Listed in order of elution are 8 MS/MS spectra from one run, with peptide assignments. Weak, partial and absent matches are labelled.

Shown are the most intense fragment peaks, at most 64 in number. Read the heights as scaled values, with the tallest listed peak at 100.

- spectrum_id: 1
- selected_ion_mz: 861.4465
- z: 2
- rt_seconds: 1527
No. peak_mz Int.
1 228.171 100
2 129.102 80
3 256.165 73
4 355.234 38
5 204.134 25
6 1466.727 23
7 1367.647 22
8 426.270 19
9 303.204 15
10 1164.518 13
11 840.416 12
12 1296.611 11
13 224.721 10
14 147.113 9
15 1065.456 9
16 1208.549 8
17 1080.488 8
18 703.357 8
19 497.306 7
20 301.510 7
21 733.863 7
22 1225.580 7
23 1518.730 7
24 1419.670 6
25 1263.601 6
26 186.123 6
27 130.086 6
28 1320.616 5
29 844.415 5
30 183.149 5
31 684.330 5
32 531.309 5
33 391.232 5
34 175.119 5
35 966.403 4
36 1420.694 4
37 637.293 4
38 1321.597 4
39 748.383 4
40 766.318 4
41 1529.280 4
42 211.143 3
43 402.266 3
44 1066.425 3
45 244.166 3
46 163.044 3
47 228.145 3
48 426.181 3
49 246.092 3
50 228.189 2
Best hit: (+57.02)-VVVAAQQEHGDEVVGK (0.70) / something unlisted (0.30)
Matched peaks: y1 = 147.113; y2 = 204.134; y3 = 303.204; y4 = 402.266; y5 = 531.309; y7 = 703.357; y8 = 840.416; y11 = 1225.580; y12 = 1296.611; y13 = 1367.647; y13(2+) = 684.330; y14 = 1466.727; y14(2+) = 733.863; b2 = 256.165; b3 = 355.234; b4 = 426.270; b5 = 497.306; b12 = 1320.616; b13 = 1419.670; b14 = 1518.730; y1-NH3 = 130.086; y2-H2O = 186.123; y10-NH3 = 1080.488; y11-NH3 = 1208.549; a1 = 129.102; a2 = 228.171

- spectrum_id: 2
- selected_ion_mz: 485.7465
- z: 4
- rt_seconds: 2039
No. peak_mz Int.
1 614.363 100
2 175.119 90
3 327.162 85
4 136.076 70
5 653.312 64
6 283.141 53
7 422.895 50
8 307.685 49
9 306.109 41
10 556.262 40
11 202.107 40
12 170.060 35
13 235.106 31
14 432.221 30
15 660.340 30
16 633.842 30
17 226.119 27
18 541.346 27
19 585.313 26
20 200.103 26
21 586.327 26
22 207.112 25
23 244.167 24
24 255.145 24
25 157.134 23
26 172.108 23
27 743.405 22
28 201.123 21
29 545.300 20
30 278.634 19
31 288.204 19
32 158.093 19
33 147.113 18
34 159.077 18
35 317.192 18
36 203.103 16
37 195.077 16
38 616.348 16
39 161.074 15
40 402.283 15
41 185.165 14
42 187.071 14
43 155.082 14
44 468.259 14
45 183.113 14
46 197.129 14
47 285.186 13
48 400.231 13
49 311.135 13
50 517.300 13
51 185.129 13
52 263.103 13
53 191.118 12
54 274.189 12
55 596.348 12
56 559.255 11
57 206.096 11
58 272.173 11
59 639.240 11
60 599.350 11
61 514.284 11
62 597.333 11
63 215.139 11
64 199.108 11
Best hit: NPQAFDPHRFDPDRVK with an M+1 precursor (0.90)
Matched peaks: y1 = 147.113; y3 = 402.283; y5 = 614.363; y5(2+) = 307.685; y9(2+) = 585.313; y10(2+) = 633.842; y10(3+) = 422.895; y5-H2O = 596.348; y5-NH3 = 597.333; b2-NH3 = 195.077; int PDRV = 468.259; int HRFD = 556.262; int PQAFD = 559.255; int PHRFD = 653.312

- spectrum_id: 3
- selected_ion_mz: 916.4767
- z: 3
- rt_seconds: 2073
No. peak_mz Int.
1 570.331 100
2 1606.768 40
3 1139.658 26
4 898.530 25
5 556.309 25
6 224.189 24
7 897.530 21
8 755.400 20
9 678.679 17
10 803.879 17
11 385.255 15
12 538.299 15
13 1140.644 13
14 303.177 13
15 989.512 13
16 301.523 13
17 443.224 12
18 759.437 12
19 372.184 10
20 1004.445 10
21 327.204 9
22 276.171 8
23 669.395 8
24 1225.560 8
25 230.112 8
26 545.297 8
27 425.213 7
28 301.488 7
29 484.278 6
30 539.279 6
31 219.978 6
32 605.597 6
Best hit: no confident match

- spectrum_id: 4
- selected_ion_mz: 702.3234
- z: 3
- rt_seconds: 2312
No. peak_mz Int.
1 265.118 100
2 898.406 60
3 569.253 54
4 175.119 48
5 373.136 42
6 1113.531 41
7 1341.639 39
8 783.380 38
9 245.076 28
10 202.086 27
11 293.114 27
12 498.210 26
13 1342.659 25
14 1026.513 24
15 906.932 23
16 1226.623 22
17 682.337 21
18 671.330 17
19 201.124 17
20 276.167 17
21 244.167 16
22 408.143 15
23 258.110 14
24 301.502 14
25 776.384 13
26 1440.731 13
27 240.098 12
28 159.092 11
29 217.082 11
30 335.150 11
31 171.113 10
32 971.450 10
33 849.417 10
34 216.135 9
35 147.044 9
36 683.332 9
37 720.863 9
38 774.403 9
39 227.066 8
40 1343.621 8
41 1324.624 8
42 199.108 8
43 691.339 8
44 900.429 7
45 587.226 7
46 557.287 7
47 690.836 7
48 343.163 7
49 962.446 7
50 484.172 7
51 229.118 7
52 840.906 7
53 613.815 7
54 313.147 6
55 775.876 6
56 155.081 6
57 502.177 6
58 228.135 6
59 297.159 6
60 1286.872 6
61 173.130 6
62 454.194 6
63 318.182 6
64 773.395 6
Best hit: YEDEQVDLSKDTIAYC(+57.02)R (0.99)
Matched peaks: y1 = 175.119; y2 = 335.150; y3 = 498.210; y4 = 569.253; y5 = 682.337; y6 = 783.380; y7 = 898.406; y8 = 1026.513; y9 = 1113.531; y10 = 1226.623; y10(2+) = 613.815; y11 = 1341.639; y11(2+) = 671.330; y12 = 1440.731; y12(2+) = 720.863; y14(2+) = 849.417; y15(2+) = 906.932; y16(2+) = 971.450; b2 = 293.114; b3 = 408.143; y11-NH3 = 1324.624; y13-H2O(2+) = 775.876; y13-NH3(2+) = 776.384; y14-NH3(2+) = 840.906; y16-H2O(2+) = 962.446; a2 = 265.118; int LS-CO = 173.130; int LS = 201.124; int SK = 216.135; int DT = 217.082; int ED-H2O = 227.066; int QV = 228.135; int DL = 229.118; int EQ-H2O = 240.098; int ED = 245.076; int EQ = 258.110; int QVD = 343.163; int DEQ = 373.136; int EDEQ = 502.177

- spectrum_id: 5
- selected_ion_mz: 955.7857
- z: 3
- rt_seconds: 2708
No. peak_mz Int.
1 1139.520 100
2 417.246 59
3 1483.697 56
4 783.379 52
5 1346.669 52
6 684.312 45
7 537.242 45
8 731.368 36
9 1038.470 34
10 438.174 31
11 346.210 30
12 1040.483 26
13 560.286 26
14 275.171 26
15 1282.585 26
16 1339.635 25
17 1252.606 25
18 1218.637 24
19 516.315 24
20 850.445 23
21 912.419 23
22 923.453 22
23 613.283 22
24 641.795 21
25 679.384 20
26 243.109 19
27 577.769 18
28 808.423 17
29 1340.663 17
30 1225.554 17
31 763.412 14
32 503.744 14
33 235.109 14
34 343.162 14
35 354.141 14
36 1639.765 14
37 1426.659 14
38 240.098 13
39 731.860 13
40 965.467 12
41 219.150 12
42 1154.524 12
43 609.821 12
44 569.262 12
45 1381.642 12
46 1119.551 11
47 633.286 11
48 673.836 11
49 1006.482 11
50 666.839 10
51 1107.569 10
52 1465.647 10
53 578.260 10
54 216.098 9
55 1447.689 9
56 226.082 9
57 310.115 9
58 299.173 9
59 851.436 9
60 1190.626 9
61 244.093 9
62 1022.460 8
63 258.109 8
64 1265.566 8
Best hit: N(+0.98)GHQVFVEQNAGVGSSITDDEYVAAGAK with an M+1 precursor (0.90)
Matched peaks: y3 = 275.171; y4 = 346.210; y5 = 417.246; y6 = 516.315; y7 = 679.384; y8 = 808.423; y9 = 923.453; y10 = 1038.470; y11 = 1139.520; y12 = 1252.606; y13 = 1339.635; y14 = 1426.659; y15 = 1483.697; y17 = 1639.765; b3 = 310.115; b4 = 438.174; b5 = 537.242; b6 = 684.312; b7 = 783.379; b8 = 912.419; b9 = 1040.483; b10 = 1154.524; b10(2+) = 577.769; b11 = 1225.554; b11(2+) = 613.283; b12 = 1282.585; b12(2+) = 641.795; b13 = 1381.642; b9-H2O = 1022.460; b12-NH3 = 1265.566; b12-NH3(2+) = 633.286; int EQ-H2O = 240.098; int QN = 243.109; int EQ = 258.109; int VAAG = 299.173

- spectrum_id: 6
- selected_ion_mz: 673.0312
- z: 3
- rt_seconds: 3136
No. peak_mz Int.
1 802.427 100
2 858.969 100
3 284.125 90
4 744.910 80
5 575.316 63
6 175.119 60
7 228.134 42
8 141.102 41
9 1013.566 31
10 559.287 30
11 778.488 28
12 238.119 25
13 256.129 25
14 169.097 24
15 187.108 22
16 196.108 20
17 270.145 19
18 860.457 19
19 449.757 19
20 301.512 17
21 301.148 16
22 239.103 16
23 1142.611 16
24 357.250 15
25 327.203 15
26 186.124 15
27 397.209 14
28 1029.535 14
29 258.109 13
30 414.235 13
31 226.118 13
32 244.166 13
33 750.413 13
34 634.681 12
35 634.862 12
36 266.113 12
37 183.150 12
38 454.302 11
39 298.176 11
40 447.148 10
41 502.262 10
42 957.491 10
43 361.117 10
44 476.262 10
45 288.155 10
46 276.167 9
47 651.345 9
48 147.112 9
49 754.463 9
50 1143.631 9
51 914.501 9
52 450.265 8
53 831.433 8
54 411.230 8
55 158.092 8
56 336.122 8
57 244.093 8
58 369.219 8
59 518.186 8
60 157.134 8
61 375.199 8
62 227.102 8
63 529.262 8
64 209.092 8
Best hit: DK(+57.02)LDGYVRPLLDISAER (0.35) / (+57.02)-DKLDGYVRPLLDISAER (0.35) / D(+57.02)KLDGYVRPLLDISAER (0.05) / something unlisted (0.25)
Same sequence; the site is what is uncertain.
Matched peaks for the leading candidate: y1 = 175.119; y3 = 375.199; y5 = 575.316; y9 = 1013.566; y11(2+) = 634.862; y13(2+) = 744.910; y14(2+) = 802.427; y15(2+) = 858.969; b2 = 301.148; b3 = 414.235; b4 = 529.262; y1-NH3 = 158.092; y8-H2O(2+) = 449.757; b2-NH3 = 284.125; b3-NH3 = 397.209; b4-H2O(2+) = 256.129; int DGY = 336.122; int GYVR = 476.262

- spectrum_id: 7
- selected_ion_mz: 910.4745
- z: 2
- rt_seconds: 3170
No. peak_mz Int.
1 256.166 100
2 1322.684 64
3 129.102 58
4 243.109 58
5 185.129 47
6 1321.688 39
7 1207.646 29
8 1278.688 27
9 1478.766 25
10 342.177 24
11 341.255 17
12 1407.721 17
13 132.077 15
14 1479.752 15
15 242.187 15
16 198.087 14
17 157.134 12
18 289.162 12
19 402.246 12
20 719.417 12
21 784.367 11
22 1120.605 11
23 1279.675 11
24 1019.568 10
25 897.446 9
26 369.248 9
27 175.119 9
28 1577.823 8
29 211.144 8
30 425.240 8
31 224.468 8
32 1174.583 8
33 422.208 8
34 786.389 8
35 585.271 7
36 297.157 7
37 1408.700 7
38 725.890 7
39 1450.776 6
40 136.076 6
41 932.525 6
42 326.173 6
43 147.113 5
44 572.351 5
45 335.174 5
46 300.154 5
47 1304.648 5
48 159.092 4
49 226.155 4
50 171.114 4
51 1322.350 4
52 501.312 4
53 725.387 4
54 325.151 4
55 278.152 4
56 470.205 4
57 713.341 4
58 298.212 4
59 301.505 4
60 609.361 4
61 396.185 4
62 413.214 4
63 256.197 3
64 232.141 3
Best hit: (+57.02)-GQVAEASTSNVFAVIGGR (0.65) / something unlisted (0.35)
Matched peaks: y1 = 175.119; y2 = 232.141; y3 = 289.162; y4 = 402.246; y5 = 501.312; y6 = 572.351; y7 = 719.417; y9 = 932.525; y10 = 1019.568; y11 = 1120.605; y12 = 1207.646; y13 = 1278.688; y14 = 1407.721; y15 = 1478.766; y16 = 1577.823; b2 = 243.109; b3 = 342.177; b4 = 413.214; b3-NH3 = 325.151; b4-NH3 = 396.185; int VAE = 300.154

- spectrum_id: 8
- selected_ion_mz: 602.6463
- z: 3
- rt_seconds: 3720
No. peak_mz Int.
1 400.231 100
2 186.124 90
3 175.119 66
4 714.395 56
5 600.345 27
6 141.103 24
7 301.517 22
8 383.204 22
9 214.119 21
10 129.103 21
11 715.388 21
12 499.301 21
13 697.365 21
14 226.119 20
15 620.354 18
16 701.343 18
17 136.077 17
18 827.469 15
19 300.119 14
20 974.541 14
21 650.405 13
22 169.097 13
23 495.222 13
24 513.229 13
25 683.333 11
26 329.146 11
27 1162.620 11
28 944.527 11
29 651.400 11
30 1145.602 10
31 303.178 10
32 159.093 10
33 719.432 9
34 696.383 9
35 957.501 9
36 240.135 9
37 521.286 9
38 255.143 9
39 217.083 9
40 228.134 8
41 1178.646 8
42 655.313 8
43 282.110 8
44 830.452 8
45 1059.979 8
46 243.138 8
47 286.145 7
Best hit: (+57.02)-GVDTTIGMFLNTVPQR (0.70) / something unlisted (0.30)
Matched peaks: y1 = 175.119; y2 = 303.178; y3 = 400.231; y4 = 499.301; y5 = 600.345; y6 = 714.395; y7 = 827.469; y8 = 974.541; y10 = 1162.620; b2 = 214.119; b3 = 329.146; b7 = 701.343; y3-NH3 = 383.204; y6-H2O = 696.383; y6-NH3 = 697.365; y8-NH3 = 957.501; b5-H2O = 513.229; b7-H2O = 683.333; a2 = 186.124; int DT = 217.083; int PQ = 226.119; int LN = 228.134

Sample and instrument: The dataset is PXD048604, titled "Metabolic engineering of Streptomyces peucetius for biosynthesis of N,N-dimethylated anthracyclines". The sample comes from Streptomyces peucetius subsp. caesius. Proteins were proteolysed with trypsin. Instrument: Q Exactive HF (fragmentation by HCD).